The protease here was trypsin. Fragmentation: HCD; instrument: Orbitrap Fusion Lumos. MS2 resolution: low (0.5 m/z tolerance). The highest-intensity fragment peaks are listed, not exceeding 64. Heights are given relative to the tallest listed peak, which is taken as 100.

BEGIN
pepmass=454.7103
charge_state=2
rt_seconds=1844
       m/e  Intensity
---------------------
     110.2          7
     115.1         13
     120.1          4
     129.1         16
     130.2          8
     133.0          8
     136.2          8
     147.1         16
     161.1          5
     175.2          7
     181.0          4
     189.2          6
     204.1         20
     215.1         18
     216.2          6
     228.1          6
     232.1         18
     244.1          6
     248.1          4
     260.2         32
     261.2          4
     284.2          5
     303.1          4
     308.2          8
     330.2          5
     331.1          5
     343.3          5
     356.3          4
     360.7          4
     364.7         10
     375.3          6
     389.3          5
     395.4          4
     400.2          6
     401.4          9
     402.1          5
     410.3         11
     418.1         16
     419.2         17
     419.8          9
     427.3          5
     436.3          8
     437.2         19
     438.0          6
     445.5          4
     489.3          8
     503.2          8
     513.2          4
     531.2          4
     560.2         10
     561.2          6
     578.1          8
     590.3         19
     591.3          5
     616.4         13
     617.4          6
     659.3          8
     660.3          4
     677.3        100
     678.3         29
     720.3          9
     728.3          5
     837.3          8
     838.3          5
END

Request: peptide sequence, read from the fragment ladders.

Precursor (2+) at m/z 454.7103: neutral mass 907.406 Da.

Start at 19.018 (water plus a proton) and follow the y series from the C-terminus:
y1 147.1: +128.1 = K/Q
y2 260.2: +113.1 = L/I
y3 375.3: +115.1 = D
y4 489.3: +114.0 = N
y5 590.3: +101.0 = T
y6 677.3: +87.0 = S
y7 837.3: +160.0 = C(+57.02)
Last y -> MH+ (whole peptide): 71.1 = A

The peptide AC[Carbamidomethyl]STNDLK is the match, with a theoretical mass of 907.407 Da. The ladders do not distinguish L from I or K from Q.

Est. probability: 99%
Labelled peaks: y1 (147.1), y2 (260.2), y3 (375.3), y4 (489.3), y5 (590.3), y6 (677.3), y7 (837.3), y7^2+ (419.2), b2 (232.1), y1-H2O (129.1), y6-H2O (659.3), b2-NH3 (215.1), a2 (204.1), y5 13C (591.3), y6 13C (678.3), y7 13C (838.3)